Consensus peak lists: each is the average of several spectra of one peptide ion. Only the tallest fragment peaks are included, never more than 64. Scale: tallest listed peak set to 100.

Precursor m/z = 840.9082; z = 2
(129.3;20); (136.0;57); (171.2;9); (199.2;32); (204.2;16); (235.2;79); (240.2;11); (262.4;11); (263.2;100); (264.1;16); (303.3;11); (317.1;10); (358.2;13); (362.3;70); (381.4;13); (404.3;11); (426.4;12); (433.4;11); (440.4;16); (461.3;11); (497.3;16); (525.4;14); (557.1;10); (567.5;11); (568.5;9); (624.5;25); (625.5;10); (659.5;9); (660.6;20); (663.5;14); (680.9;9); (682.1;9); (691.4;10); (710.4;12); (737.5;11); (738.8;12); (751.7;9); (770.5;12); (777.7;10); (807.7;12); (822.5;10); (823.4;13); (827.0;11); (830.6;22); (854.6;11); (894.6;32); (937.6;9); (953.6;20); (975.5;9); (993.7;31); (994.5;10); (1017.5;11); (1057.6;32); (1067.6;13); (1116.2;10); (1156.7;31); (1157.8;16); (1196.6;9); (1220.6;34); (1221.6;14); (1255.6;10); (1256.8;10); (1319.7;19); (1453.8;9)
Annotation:
263.2 → b2
235.2 → a2
362.3 → b3
1220.6 → y10
894.6 → y8
1057.6 → y9
1156.7 → a9
624.5 → b5
660.6 → y11++
1319.7 → y11
440.4 → y4
204.2 → y2
497.3 → y5
1221.6 → y10 13C
433.4 → a4
461.3 → b4
303.3 → y3
404.3 → y7++
625.5 → b5 13C
Sequence: VYVVYYSM(ox)YGHVGK
Reliability: 99%
Chemical formula: C80H113N17O21S
Calculated mass: 1679.8018 Da
Intensity explained: 48%
Bond coverage: 10 of 13
Order taken from the database: V1-Y2, M8-Y9, G13-K14

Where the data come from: The specimen is from Zea mays. The data were collected using HCD fragmentation. Expect fragment mass errors of up to 0.5 m/z.